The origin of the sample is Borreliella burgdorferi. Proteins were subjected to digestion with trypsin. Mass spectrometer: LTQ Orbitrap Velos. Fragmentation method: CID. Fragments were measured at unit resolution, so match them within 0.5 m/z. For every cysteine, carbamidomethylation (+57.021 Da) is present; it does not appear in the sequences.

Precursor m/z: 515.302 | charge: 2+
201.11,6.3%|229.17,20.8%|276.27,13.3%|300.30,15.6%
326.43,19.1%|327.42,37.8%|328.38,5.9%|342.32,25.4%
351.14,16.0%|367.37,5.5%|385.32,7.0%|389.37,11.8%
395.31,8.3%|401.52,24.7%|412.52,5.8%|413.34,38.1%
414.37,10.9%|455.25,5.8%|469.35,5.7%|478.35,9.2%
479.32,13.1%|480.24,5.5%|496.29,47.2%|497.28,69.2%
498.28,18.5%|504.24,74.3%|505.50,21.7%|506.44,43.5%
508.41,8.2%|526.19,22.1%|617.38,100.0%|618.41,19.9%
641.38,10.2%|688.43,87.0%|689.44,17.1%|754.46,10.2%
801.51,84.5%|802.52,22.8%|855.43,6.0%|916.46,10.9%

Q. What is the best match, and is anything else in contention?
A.
1. IDIALDLTR	0.99

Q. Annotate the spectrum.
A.
201.11,a2
229.17,b2
276.27,y2
342.32,b3
385.32,a4
389.37,y3
395.31,b4-H2O
401.52,y7^2+
413.34,b4
414.37,b4 iso1
504.24,y4
506.44,precursor-H2O^2+
508.41,b5-H2O
526.19,b5
617.38,y5
618.41,y5 iso1
641.38,b6
688.43,y6
689.44,y6 iso1
754.46,b7
801.51,y7
802.52,y7 iso1
855.43,b8
916.46,y8

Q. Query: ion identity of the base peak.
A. m/z 617.38 represents y5, namely the last 5 residues (LDLTR), charge 1+.

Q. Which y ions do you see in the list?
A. y2, y3, y4, y5, y6, y7 and y8.

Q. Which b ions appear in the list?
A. b2, b3, b4, b5, b6, b7 and b8.